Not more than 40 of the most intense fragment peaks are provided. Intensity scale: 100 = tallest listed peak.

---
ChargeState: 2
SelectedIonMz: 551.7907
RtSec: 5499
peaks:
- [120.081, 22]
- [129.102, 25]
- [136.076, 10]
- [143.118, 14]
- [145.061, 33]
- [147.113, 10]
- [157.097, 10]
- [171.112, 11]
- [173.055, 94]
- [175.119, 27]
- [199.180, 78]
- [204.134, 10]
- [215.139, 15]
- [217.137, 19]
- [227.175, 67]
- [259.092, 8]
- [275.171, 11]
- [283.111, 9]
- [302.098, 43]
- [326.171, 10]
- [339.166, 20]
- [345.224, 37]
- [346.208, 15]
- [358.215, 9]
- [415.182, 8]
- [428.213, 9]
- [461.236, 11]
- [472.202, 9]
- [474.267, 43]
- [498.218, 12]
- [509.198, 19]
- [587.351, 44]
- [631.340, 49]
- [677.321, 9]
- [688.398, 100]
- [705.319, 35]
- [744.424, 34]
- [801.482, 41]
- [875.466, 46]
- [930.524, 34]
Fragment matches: [(175.12, "y1 +R"), (345.22, "y3 +GI"), (474.27, "y4 +E"), (587.35, "y5 +L"), (688.40, "y6 +T"), (801.48, "y7 +L"), (930.52, "y8 +E"), (173.06, "b1 +[Carbamyl]-E"), (302.10, "b2 +E"), (415.18, "b3 +L"), (498.22, "b4-H2O"), (145.06, "a1"), (143.12, "GI-CO internal"), (171.11, "GI internal"), (215.14, "LT internal")]
Likeliest peptide: [Carbamyl]-EELTLEGIR
Probability: 90%
Modifications: carbamylation on the N-terminus | Calculated mass: 1101.5666 Da | Matched intensity: 50% | Cleavages seen: 7 of 8 | Measured neutral mass: 1101.567 Da | Stretches of unproven order: G7-I8

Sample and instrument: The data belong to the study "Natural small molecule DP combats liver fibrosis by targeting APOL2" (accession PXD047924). The sample is from Homo sapiens. Experimental condition: strain: LX-2; material: hepatic stellate cells (live-cell labeling); comparison: 20 µM DP-PT probe versus 20 µM DP-PT probe plus 100 µM DP. The protease used was trypsin. The instrument was Q Exactive, and the fragmentation method was HCD.